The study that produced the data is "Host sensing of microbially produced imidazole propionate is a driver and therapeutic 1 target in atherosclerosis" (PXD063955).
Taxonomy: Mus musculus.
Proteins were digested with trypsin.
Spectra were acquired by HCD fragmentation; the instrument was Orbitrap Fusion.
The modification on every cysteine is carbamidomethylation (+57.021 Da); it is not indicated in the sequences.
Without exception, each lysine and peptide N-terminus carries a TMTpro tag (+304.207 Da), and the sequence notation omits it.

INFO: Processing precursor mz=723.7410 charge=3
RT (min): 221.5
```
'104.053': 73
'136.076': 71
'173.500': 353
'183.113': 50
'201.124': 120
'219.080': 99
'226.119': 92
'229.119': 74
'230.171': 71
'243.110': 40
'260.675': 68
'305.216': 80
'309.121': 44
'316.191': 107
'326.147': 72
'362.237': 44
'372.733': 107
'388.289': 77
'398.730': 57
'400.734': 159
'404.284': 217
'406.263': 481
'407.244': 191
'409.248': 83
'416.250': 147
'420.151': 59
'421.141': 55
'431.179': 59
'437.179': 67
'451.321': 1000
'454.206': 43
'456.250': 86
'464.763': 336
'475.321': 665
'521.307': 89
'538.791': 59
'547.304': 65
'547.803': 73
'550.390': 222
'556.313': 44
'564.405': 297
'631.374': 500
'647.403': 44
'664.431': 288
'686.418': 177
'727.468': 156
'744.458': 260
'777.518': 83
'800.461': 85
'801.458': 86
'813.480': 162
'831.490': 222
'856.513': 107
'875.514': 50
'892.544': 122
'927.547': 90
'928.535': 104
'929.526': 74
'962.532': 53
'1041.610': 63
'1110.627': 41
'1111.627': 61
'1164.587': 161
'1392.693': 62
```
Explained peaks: y(1) +K (451.321), y(2) +V (550.390), y(3) +N (664.431), y(4) +L (777.518), y(5) +D (892.544), b(1) +T (406.263), b(3) +PQ (631.374), b(4) +I (744.458), b(5) +S (831.490), b(6) +M (962.532), b(8) +SD (1164.587), b(10) +ID (1392.693), y(3)-NH3 (647.403), y(5)-NH3 (875.514), b(5)-H2O (813.480), a(2) (475.321), internal IS-H2O (183.113), internal IS (201.124), internal SM (219.080), internal PQ (226.119), internal DI (229.119), internal SMSD (421.141), internal SDID (431.179), immonium M (104.053), whole tag (305.216)
Plausible peptides: {"TPQISMSDIDLNVK": 0.99}
Formula: C82[13C]14H163N19[15N]4O30S
Precursor error: +0.2 ppm
Bonds covered: 11 of 13
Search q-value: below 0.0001
Source protein: AHNAK nucleoprotein (Ahnak, E9Q616)
Protein positions: 4294-4307
Protein's organism: Mus musculus